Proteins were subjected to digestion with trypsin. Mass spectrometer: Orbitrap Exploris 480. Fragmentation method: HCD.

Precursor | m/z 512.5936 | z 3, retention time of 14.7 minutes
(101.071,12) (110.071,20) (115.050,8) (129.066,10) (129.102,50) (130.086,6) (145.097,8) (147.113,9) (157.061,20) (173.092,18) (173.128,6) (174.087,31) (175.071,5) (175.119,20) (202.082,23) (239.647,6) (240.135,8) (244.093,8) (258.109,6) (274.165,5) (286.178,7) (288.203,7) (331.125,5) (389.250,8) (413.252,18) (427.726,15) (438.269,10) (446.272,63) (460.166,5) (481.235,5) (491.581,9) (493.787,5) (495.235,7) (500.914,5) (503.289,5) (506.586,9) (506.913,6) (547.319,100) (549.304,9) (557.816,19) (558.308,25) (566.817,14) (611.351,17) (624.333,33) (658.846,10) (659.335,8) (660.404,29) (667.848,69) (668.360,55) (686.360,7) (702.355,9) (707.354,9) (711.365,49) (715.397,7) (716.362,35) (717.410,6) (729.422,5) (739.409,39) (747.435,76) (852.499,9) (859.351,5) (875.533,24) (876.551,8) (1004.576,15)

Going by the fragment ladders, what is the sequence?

Precursor m/z = 512.5936, charge = 3+, neutral mass = 1534.759 Da.

y ladder as read from the C-terminus, with water plus a proton (19.018) as the base:
y1 175.119: +156.101 = R
y2 288.203: +113.084 = L/I
y3 389.250: +101.047 = T
y4 446.272: +57.022 = G
y5 547.319: +101.047 = T
y6 660.404: +113.085 = L/I
y7 747.435: +87.031 = S
y8 875.533: +128.098 = K
y9 1004.576: +129.043 = E
Difference between MH+ and the last y ion: 531.19 = an open gap

Together the steps give <gap 531.19>EKSLTGTLR, with each open stretch written as its mass. Read L as L or I.

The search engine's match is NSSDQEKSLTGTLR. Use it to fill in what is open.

531.19 Da is NSSDQ, whose residues add up to 531.193.
The whole peptide comes to 1534.759 Da, against 1534.759 measured.

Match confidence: near certain, 99%
Ion assignments: Imm-Q at 101.071, int(SS-H2O) at 157.061, a2 at 174.087, int(SS) at 175.071, y1 at 175.119, b2 at 202.082, int(DQ) at 244.093, int(QE) at 258.109, y5++ at 274.165, y2 at 288.203, int(SDQ) at 331.125, y3 at 389.250, y8++ at 438.269, y4 at 446.272, int(SDQE) at 460.166, y9-H2O++ at 493.787, b9++ at 495.235, precursor-H2O+++ at 506.586, precursor-NH3+++ at 506.913, y5 at 547.319, y10-H2O++ at 557.816, y10-NH3++ at 558.308, y10++ at 566.817, y11++ at 624.333, y12-H2O++ at 658.846, y12-NH3++ at 659.335, y6 at 660.404, y12++ at 667.848, y13-H2O++ at 702.355, y13++ at 711.365, y7-H2O at 729.422, y7 at 747.435, y8 at 875.533, y9 at 1004.576
Another precursor seems to contribute: TAIAGPPNVGK (2+), giving y1 at 147.113, b2 at 173.092, b3 at 286.178, y6 at 611.351, y8 at 739.409, y9 at 852.499